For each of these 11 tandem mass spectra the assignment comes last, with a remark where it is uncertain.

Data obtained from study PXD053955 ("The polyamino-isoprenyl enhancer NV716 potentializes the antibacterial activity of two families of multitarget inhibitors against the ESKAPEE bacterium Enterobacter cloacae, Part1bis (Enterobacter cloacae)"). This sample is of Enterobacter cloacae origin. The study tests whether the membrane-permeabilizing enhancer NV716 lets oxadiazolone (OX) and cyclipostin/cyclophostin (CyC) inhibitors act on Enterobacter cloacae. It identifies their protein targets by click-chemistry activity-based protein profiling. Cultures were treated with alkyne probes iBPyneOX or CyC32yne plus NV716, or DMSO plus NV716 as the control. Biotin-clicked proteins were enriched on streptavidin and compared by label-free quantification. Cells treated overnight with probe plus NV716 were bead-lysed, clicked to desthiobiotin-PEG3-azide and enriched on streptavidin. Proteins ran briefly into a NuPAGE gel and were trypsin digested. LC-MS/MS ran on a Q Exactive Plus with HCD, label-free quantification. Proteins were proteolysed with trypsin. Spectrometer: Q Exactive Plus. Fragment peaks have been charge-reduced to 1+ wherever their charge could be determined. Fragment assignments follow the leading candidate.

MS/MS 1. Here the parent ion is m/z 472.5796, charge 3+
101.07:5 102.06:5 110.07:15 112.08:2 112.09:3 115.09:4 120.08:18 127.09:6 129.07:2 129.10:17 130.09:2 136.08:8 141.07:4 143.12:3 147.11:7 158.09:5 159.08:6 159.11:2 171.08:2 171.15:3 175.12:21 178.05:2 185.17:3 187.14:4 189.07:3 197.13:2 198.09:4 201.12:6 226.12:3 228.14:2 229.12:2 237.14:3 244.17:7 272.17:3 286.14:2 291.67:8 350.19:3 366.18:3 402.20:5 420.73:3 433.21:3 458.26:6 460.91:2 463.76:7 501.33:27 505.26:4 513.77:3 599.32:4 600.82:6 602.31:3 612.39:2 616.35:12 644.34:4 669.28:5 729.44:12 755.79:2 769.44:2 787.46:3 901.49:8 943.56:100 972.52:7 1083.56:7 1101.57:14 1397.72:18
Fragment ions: 129.10 a2, 110.07 immonium H, 1101.57 y9, 136.08 immonium Y, 972.52 y8, 1083.56 y9-18, 244.17 y4^2, 147.11 y1, 101.07 immonium Q, 102.06 immonium E, 787.46 y6, 130.09 y1-17
Peptide: VGGTEQGHYQVLK
Assignment confidence: 30%
Other contenders: QTVDAALK(carb)DAQGR [10%]

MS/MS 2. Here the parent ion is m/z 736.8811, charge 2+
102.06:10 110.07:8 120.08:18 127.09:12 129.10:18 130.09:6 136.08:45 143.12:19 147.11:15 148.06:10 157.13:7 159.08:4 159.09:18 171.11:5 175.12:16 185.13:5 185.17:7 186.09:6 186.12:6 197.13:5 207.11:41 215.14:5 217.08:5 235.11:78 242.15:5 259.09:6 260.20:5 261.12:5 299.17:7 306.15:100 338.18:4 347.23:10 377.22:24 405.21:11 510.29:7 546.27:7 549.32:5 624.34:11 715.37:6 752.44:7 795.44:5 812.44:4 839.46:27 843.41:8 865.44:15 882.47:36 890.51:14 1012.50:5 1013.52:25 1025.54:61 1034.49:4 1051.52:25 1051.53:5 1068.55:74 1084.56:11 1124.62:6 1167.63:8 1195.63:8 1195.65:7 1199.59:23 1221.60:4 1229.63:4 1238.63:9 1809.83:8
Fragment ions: 306.15 b3, 235.11 b2, 1068.55 y8, 136.08 immonium Y, 207.11 a2, 882.47 y7, 1051.52 y8-17, 377.22 a4, 143.12 AV-28 internal, 159.09 immonium W, 129.10 y1-18, 865.44 y7-17, 147.11 y1, 624.34 y5, 405.21 b4, 347.23 y3, 1167.63 y9, 510.29 y4, 130.09 y1-17, 242.15 AAV internal, 795.44 y6, 260.20 y2, 171.11 AV internal
Peptide: YAAVWSK(carb)NYSIK
Assignment confidence: 90%
Other contenders: none
Intensity explained: 59%

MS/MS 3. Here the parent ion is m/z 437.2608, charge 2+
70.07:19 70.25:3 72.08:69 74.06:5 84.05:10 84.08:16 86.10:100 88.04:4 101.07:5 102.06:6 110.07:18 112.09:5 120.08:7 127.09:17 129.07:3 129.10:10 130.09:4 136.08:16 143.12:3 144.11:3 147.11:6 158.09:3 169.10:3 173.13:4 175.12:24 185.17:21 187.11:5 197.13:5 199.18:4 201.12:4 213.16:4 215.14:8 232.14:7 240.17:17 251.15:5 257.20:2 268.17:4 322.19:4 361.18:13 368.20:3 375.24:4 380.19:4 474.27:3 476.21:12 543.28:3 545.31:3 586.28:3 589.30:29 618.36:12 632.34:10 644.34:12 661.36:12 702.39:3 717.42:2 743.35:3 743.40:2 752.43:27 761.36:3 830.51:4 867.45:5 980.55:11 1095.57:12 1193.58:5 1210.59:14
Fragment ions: nothing assigned
Peptide: unassigned

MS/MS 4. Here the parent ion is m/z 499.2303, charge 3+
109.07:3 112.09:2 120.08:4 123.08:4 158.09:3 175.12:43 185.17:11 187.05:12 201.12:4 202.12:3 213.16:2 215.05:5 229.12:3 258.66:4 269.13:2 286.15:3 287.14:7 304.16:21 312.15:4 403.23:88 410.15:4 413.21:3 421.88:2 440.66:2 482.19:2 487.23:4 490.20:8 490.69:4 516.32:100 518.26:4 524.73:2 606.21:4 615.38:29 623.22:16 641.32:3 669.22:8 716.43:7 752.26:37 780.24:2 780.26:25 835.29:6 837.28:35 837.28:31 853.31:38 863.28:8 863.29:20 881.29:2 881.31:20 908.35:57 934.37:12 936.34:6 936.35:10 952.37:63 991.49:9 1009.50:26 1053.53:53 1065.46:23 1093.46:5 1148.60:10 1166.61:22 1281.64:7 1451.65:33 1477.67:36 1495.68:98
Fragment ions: 516.32 y4, 1495.68 parent, 403.23 y3, 175.12 y1, 1065.46 a9, 304.16 y2, 287.14 y2-17, 1093.46 b9, 258.66 y4^2, 202.12 y3^2, 158.09 y1-17, 286.15 y2-18, 112.09 immonium R-17
Peptide: M(ox)VDTSDEWIVT(fo)R
Assignment confidence: 35%
Other contenders: none

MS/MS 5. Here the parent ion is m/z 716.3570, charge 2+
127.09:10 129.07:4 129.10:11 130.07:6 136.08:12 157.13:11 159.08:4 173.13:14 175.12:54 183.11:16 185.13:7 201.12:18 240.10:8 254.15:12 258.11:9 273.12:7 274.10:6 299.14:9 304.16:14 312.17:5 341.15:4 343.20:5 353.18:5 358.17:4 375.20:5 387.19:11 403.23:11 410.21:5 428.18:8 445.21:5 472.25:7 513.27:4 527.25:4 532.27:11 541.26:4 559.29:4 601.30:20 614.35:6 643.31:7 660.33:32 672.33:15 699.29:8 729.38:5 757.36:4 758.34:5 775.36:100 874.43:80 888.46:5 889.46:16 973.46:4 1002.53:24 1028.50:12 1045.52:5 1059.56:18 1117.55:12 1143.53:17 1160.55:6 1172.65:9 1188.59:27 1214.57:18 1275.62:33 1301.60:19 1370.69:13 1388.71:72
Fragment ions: 775.36 y6, 874.43 y7, 175.12 y1, 660.33 y5, 1301.60 y11-17, 1214.57 y10-17, 201.12 b2, 1143.53 y9-17, 183.11 b2-18, 304.16 y2, 173.13 a2, 254.15 b3-18, 1028.50 y8-17, 532.27 y4, 403.23 y3, 387.19 b4, 258.11 QE internal, 240.10 QE-18 internal, 643.31 y5-17, 1160.55 y9, 274.10 SAD internal, 445.21 SADK(carb) internal, 758.34 y6-17, 1045.52 y8, 159.08 SA internal, 358.17 ADK(carb) internal, 541.26 b5-17
Peptide: ISADK(carb)VDQEVER
Assignment confidence: 90%
Other contenders: none
Intensity explained: 54%

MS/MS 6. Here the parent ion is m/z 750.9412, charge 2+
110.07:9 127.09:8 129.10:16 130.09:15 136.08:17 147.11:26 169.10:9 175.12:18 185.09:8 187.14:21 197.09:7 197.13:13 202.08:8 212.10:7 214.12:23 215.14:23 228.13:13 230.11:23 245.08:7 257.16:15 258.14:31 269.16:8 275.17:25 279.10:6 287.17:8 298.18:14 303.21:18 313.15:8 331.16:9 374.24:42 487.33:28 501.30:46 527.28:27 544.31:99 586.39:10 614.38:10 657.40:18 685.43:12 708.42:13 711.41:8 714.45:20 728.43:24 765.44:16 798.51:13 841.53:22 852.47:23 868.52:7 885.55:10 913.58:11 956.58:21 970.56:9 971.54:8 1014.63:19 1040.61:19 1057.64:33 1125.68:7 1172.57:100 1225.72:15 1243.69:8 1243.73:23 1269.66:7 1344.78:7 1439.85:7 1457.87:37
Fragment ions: 374.24 y3, 1057.64 y9, 258.14 y2-17, 487.33 y4, 527.28 b5-18, 147.11 y1, 275.17 y2, 215.14 b2, 956.58 y8, 187.14 a2, 714.45 y6, 1040.61 y9-17, 129.10 y1-18, 257.16 y2-18, 130.09 y1-17, 298.18 b3-18, 197.13 b2-18, 885.55 y7, 586.39 y5, 331.16 TTQ internal, 313.15 TTQ-18 internal, 868.52 y7-17
Peptide: ITTQTAK(carb)QVIVQK
Assignment confidence: 90%
Other contenders: none
Intensity explained: 36%

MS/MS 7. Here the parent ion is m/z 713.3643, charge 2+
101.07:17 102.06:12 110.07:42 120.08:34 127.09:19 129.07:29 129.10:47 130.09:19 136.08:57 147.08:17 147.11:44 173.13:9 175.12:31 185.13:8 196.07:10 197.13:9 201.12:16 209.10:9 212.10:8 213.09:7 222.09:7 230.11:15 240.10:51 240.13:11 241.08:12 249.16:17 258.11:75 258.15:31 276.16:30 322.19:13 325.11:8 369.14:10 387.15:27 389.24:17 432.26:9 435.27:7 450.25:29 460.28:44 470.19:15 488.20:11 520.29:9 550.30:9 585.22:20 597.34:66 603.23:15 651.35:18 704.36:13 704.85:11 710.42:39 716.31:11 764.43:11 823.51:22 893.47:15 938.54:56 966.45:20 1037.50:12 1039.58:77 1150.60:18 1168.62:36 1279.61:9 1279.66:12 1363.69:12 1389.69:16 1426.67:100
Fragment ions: 1039.58 y9, 258.11 b2, 597.34 y5, 938.54 y8, 240.10 b2-18, 129.10 y1-18, 460.28 y4, 147.11 y1, 110.07 immonium H, 710.42 y6, 1168.62 y10, 258.15 y2-18, 276.16 y2, 387.15 b3, 823.51 y7, 966.45 b8, 585.22 b5-18, 130.09 y1-17, 101.07 immonium Q, 389.24 y3, 470.19 b4-18, 230.11 a2, 603.23 b5, 322.19 LHA internal, 704.36 parent-18^2, 1037.50 b9, 102.06 a1, 1279.66 y11-17, 241.08 b2-17, 488.20 b4, 716.31 b6, 704.85 parent-17^2, 369.14 b3-18, 1279.61 b11, 520.29 y9^2, 209.10 HA internal, 185.13 AI internal, 435.27 LLHA internal
Peptide: (fo)-TQETDLLHAIEK
Assignment confidence: 55%
Other contenders: T(fo)QETDLLHAIEK [35%]

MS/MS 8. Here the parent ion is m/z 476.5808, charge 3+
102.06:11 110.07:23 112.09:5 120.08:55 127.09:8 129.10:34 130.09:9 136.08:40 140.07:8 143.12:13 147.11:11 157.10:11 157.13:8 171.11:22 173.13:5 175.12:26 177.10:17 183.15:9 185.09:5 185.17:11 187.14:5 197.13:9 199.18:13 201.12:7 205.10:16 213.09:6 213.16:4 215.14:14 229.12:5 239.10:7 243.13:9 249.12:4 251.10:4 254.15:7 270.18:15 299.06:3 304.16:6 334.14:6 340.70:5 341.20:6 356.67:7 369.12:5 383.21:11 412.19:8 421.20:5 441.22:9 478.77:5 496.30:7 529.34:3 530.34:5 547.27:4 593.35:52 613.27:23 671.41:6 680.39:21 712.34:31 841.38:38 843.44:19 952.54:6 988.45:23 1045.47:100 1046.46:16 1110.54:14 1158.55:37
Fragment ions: 1045.47 y8, 120.08 immonium F, 841.38 y6, 1158.55 y9, 129.10 GV-28 internal, 712.34 y5, 175.12 y1, 988.45 y7, 613.27 y4, 110.07 immonium H, 171.11 b2, 177.10 GF-28 internal, 205.10 GF internal, 270.18 b3, 143.12 a2, 157.10 GV internal, 185.17 VL-28 internal, 102.06 immonium E, 441.22 y3, 412.19 y6-18^2, 356.67 y5^2, 201.12 EV-28 internal, 334.14 GFE internal, 304.16 y2, 421.20 y6^2, 229.12 EV internal, 112.09 immonium R-17, 213.16 VL internal
Peptide: LGVLGFEVD(cam)HER
Assignment confidence: 70%
Other contenders: none

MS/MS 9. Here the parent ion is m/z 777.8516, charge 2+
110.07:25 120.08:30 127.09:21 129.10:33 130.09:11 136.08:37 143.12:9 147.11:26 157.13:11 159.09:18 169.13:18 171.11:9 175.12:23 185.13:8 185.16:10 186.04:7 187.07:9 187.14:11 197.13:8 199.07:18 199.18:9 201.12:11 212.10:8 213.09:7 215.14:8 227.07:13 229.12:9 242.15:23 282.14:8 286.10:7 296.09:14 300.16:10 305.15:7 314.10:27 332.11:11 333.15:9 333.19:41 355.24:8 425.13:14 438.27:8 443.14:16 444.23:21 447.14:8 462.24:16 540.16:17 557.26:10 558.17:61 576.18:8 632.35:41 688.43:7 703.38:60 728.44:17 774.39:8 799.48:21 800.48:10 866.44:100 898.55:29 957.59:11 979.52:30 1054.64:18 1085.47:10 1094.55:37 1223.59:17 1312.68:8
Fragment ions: 866.44 y7, 558.17 b5-18, 703.38 y6, 632.35 y5, 333.19 y2, 136.08 immonium Y, 1094.55 y9, 129.10 y1-18, 979.52 y8, 314.10 b3-18, 147.11 y1, 242.15 AGI internal, 444.23 y3-18, 159.09 immonium W, 1223.59 y10, 462.24 y3, 443.14 b4-18, 227.07 b2-18, 201.12 DI-28 internal, 130.09 y1-17, 332.11 b3, 300.16 GIE internal, 229.12 DI internal, 171.11 GI internal, 143.12 GI-28 internal, 447.14 N(deam)SED internal, 576.18 b5
Peptide: EN(deam)SEDIYAGIEWK
Assignment confidence: 98%
Other contenders: none
Intensity explained: 60%

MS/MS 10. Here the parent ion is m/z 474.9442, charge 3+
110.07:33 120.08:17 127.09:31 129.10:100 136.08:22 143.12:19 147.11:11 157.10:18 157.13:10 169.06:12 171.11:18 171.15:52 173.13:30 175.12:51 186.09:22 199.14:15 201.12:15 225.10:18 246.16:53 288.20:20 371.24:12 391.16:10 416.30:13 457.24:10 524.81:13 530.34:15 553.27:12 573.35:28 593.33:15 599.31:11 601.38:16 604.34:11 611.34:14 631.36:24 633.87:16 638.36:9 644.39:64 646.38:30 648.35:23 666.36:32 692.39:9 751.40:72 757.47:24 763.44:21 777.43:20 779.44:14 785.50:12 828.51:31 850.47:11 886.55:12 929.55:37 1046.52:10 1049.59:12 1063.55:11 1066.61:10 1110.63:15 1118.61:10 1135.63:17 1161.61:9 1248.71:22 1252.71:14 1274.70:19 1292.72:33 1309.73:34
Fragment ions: 129.10 GV-28 internal, 644.39 y5, 175.12 y1, 929.55 y8, 1309.73 y12, 1292.72 y12-17, 110.07 immonium H, 666.36 b7, 828.51 y7, 573.35 y4, 757.47 y6, 648.35 b7-18, 186.09 AN internal, 1248.71 b12, 288.20 y2, 143.12 a2, 225.10 SH internal, 171.11 b2, 157.10 GV internal, 1135.63 b11, 1252.71 y11, 779.44 b8, 524.81 y9-18^2, 1049.59 y9-17, 850.47 b9, 1066.61 y9, 638.36 a7
Peptide: LGVSHTAIANK(carb)LR
Assignment confidence: 85%
Other contenders: none
Intensity explained: 51%

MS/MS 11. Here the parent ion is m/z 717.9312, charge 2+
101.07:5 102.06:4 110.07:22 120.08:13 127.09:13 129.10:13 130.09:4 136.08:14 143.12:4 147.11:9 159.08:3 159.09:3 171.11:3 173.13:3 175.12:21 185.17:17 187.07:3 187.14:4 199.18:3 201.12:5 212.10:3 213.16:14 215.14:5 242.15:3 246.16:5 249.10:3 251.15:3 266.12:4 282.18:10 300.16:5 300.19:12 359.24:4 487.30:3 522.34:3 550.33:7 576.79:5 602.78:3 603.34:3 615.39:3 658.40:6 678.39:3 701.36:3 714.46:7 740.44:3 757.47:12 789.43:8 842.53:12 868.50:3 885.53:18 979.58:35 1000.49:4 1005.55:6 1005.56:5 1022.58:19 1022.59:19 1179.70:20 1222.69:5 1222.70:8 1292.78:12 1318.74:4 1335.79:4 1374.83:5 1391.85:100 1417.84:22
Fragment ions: 110.07 immonium H, 175.12 y1, 1022.58 y8, 885.53 y7, 185.17 a2, 213.16 b2, 300.19 b3, 757.47 y6, 282.18 b3-18, 1222.70 y10, 550.33 b5, 658.40 y5, 246.16 y2, 101.07 immonium Q, 1005.56 y8-17, 1335.79 y11, 359.24 y3, 678.39 b6, 487.30 y4, 603.34 y10-17^2, 868.50 y7-17, 522.34 a5, 740.44 y6-17
Peptide: VLSIHQVK(carb)QLAR
Assignment confidence: 90%
Other contenders: none
Intensity explained: 34%